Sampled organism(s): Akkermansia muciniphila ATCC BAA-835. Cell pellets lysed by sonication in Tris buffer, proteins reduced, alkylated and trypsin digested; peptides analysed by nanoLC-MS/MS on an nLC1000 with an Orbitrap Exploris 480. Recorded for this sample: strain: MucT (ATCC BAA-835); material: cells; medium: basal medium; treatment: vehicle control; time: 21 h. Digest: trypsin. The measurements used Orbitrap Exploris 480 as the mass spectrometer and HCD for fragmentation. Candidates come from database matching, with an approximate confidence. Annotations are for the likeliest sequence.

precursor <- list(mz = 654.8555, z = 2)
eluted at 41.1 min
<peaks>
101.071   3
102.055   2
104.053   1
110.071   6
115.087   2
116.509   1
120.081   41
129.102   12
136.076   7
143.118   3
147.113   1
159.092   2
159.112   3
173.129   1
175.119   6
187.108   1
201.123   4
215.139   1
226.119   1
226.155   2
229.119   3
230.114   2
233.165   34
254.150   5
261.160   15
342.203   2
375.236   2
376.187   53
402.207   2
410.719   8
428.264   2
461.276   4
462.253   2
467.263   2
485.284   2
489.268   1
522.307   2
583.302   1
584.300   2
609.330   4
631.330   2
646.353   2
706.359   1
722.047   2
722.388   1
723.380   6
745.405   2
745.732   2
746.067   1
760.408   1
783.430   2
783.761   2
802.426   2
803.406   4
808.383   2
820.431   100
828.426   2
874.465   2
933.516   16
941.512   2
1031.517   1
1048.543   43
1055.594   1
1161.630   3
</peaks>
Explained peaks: y1 +R = 175.119; y3 +SL = 375.236; y4 +F = 522.307; y5 +S = 609.330; y6 +N = 723.380; y7 +P = 820.431; y7++ = 410.719; y8 +L = 933.516; y8++ = 467.263; y9 +D = 1048.543; y10 +L = 1161.630; b2 +FL = 261.160; b3 +D = 376.187; b4 +L = 489.268; y6-NH3 = 706.359; y7-H2O = 802.426; y7-NH3 = 803.406; y7-NH3++ = 402.207; y9-NH3 = 1031.517; a2 = 233.165; a4 = 461.276; int. SL-CO = 173.129; int. SL = 201.123; int. LD = 229.119; int. LDL = 342.203; immonium F = 120.081
Matches: {"FLDLPNSFSLR": 0.99}
PTMs: none; Elemental formula: C61H93N15O17; Monoisotopic mass: 1307.6874 Da; Precursor mass error: +6.9 ppm; Bond coverage: 9 of 10; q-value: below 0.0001; Source protein: Homoserine O-acetyltransferase (metXA, B2ULH3); Taxon: Akkermansia muciniphila; Precursor neutral mass: 1307.696 Da; Stretches of unproven order: S9-L10